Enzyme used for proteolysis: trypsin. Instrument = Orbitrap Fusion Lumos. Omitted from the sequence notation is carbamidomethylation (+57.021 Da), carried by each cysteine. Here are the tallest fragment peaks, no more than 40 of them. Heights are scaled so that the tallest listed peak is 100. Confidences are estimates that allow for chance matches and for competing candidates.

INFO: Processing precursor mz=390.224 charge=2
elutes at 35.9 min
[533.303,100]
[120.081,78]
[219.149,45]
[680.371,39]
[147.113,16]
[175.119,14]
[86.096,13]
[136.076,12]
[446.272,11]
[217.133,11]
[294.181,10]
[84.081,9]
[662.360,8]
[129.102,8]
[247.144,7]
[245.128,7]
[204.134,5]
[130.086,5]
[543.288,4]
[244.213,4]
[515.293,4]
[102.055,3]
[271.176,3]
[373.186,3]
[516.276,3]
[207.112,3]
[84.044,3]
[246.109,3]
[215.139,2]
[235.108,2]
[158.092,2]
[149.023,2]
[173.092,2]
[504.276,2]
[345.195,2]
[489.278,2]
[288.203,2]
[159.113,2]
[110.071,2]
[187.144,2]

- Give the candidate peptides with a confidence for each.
  VFSGTIR
How sure: 0.99

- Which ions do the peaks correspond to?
  533.303: y5
120.081: immonium F
219.149: a2
680.371: y6
175.119: y1
86.096: immonium L/I
446.272: y4
662.360: y6-H2O
247.144: b2
515.293: y5-H2O
271.176: y2-NH3
373.186: b4-H2O
516.276: y5-NH3
207.112: internal FS-CO
246.109: internal SGT
215.139: internal TI
235.108: internal FS
158.092: y1-NH3
288.203: y2
187.144: internal TI-CO

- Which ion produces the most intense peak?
  m/z 533.303 is y5: the last 5 residues (SGTIR), charge 1+.

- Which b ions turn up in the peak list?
  b2.